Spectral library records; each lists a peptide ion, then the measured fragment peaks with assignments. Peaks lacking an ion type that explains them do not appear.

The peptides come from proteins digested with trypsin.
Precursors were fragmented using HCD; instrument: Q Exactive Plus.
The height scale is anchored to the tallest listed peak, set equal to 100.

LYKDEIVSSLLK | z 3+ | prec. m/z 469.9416
102.055   6 (immonium E)
129.102   100 (y(1)-H2O)
130.086   26 (y(1)-NH3)
136.075   52 (immonium Y)
147.112   44 (y(1))
159.112   12 (internal-VS-CO)
173.127   6 (internal-SL-CO)
187.107   6 (internal-VS)
199.179   9 (internal-LL-CO)
201.122   10 (internal-SL)
227.174   4 (internal-LL)
242.185   6 (y(2)-H2O)
244.128   10 (internal-KD)
245.075   7 (internal-DE)
249.159   22 (a(2))
260.195   36 (y(2))
270.143   31 (internal-SSL-H2O)
277.152   5 (b(2))
288.154   27 (internal-SSL)
292.164   11 (internal-YK)
358.159   11 (internal-DEI)
373.171   7 (internal-KDE)
373.280   10 (y(3))
387.222   5 (internal-IVSS)
401.237   7 (internal-SSLL)
407.190   7 (internal-YKD)
460.311   18 (y(4))
520.274   10 (b(4))
536.231   5 (internal-YKDE)
547.342   84 (y(5))
566.333   7 (y(10)++)
621.321   17 (a(5))
631.299   5 (b(5)-H2O)
646.410   45 (y(6))
647.862   4 (y(11)++)
649.315   32 (b(5))
734.406   8 (a(6))
744.385   5 (b(6)-H2O)
762.399   25 (b(6))
1003.559   17 (y(9))
Est. probability: 99%

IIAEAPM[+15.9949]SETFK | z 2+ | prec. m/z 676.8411
102.055   16 (immonium E)
120.080   34 (immonium F)
129.102   60 (y(1)-H2O)
130.086   26 (y(1)-NH3)
147.112   43 (y(1))
199.179   100 (a(2))
227.174   43 (b(2))
272.122   13 (internal-AEA)
298.210   13 (b(3))
314.171   7 (internal-IAE)
385.206   7 (internal-IAEA)
428.197   15 (y(7)++)
611.294   8 (y(5))
644.839   47 (precursor-CH4SO++)
668.316   12 (precursor-NH3++)
791.389   32 (y(7)-CH4SO)
855.382   40 (y(7))
926.416   16 (y(8))
991.461   8 (y(9)-CH4SO)
1055.450   7 (y(9))
1062.502   28 (y(10)-CH4SO)
1126.500   29 (y(10))
Est. probability: 99%

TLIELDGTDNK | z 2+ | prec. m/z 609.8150
86.097   100 (immonium L/I)
87.056   4 (immonium N)
88.039   3 (immonium D)
102.055   14 (immonium E)
129.102   49 (y(1)-H2O)
130.086   18 (y(1)-NH3)
147.112   29 (y(1))
159.076   7 (internal-GT)
187.143   66 (a(2))
197.127   9 (b(2)-H2O)
201.122   10 (internal-LD-CO)
215.138   52 (b(2))
217.081   4 (internal-TD)
229.117   4 (internal-LD)
243.132   11 (internal-IE)
244.128   5 (y(2)-NH3)
261.155   10 (y(2))
328.223   4 (b(3))
376.182   4 (y(3))
534.248   11 (y(5))
649.276   11 (y(6))
744.349   3 (y(7)-H2O)
762.358   16 (y(7))
873.384   5 (y(8)-H2O)
891.399   14 (y(8))
1004.485   16 (y(9))
Est. probability: 99%

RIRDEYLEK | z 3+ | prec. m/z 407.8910
86.097   49 (immonium L/I)
102.055   23 (immonium E)
112.087   6 (immonium R-NH3)
129.102   66 (y(1)-H2O)
130.086   39 (y(1)-NH3)
136.076   21 (immonium Y)
147.113   41 (y(1))
213.650   11 (b(3)++)
243.134   4 (internal-LE)
258.144   12 (y(2)-H2O)
265.118   4 (internal-EY-CO)
270.192   3 (b(2))
271.164   100 (b(4)++)
276.155   9 (y(2))
293.112   8 (internal-EY)
335.684   16 (b(5)++)
389.238   4 (y(3))
406.198   3 (internal-EYL)
417.216   22 (b(6)++)
473.760   15 (b(7)++)
538.281   12 (b(8)++)
653.336   3 (b(5)-NH3)
663.332   4 (y(5)-H2O)
681.345   13 (y(5))
816.394   3 (b(6)-NH3)
Est. probability: 99%